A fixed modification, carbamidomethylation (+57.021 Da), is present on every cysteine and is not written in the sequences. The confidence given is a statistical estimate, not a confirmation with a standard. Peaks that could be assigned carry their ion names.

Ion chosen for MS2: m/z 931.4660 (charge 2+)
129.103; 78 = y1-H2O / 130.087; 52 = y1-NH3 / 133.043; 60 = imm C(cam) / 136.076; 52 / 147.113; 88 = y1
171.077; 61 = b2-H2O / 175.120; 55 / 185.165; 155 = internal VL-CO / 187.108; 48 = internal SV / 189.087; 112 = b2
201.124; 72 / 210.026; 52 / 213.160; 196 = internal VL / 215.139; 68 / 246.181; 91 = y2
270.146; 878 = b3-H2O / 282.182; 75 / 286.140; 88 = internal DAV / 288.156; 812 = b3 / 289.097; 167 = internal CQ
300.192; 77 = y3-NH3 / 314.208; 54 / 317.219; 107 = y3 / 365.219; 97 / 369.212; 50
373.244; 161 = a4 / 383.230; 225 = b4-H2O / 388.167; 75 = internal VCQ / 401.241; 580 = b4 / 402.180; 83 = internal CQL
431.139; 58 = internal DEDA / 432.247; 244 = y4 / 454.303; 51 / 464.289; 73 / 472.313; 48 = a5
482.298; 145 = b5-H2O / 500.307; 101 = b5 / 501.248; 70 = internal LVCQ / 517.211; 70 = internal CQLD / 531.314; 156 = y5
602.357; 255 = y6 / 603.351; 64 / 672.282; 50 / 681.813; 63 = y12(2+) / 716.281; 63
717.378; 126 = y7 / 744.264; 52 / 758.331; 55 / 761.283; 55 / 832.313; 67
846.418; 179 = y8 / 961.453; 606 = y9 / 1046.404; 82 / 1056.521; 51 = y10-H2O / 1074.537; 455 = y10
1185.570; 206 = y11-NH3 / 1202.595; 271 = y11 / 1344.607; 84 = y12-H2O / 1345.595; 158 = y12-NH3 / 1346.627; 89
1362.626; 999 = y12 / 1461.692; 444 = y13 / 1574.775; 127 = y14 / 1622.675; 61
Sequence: TSVLVCQLDEDAVDAVK
Estimated confidence: secure
Other possibilities: n/a
PTMs: only the fixed ones | Share of listed intensity explained: 87% | Bonds covered: 15 of 16 | Source protein: LCCL domain-containing protein (FUG_LOCUS421389, A0A4E9E3X9) | Position in protein: 885-901 | Species: Gibberella zeae | Measured neutral mass: 1860.917 Da | Order not shown by the fragments: T1-S2

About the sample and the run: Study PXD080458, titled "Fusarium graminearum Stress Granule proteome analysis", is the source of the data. The analysed material came from Fusarium graminearum. Cleavage enzyme: trypsin. The instrument in this experiment was Q Exactive.